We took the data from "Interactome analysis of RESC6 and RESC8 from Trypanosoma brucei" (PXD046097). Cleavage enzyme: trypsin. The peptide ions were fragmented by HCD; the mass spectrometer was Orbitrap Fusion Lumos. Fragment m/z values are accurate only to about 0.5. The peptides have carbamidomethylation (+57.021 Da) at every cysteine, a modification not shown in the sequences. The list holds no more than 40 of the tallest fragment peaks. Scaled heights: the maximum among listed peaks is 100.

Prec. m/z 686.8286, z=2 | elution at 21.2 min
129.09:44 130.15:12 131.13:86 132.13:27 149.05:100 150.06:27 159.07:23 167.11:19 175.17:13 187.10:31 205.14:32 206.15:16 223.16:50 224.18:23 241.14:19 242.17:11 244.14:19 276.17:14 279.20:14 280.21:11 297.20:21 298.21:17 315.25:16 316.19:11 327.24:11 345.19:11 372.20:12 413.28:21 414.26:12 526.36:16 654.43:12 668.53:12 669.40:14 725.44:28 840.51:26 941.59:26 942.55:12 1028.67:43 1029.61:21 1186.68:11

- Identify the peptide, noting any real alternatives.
  DAGTSTDAQLHTR
Certainty: 99%
Other candidates: none in contention

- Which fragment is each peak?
  y9 1028.67
b2 187.10
y6 725.44
y8 941.59
y7 840.51
a2 159.07
y3 413.28
y9 isotope 1029.61
b3 244.14
y4 526.36
y2 276.17
y1 175.17
y8 isotope 942.55
y5 654.43
b4 345.19
b4-H2O 327.24
y11 1186.68

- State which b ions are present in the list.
  b2, b3 and b4.